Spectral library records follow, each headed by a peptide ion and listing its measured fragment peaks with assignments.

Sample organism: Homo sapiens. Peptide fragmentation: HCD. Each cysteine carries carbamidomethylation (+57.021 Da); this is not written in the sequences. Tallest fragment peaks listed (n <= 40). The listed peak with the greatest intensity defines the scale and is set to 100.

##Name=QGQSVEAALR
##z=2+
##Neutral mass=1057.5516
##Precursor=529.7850
mz  Int.  annotation
129.103  14
130.088  8
140.082  5
147.113  5
158.093  5  a2
168.077  41  b2-H2O
169.062  16  b2-NH3
175.120  31  y1
185.166  4
186.088  14  b2
198.089  4
199.073  5
232.140  16
271.177  5  y2-NH3
280.094  5
288.205  10  y2
296.137  11  b3-H2O
297.121  44  b3-NH3
349.116  9
356.159  5
359.242  15  y3
361.185  9
366.140  26
367.129  10
384.154  12  b4-NH3
428.238  4  y8-H2O 2+
430.279  52  y4
437.219  12
474.271  9
493.092  5
512.270  10
520.780  65  precursor-H2O 2+
541.315  14  y5-H2O
559.322  100  y5
611.281  4  b6-H2O
658.391  32  y6
745.425  69  y7
856.462  9  y8-NH3
873.485  31  y8
930.501  5  y9
Chance of being right: 99%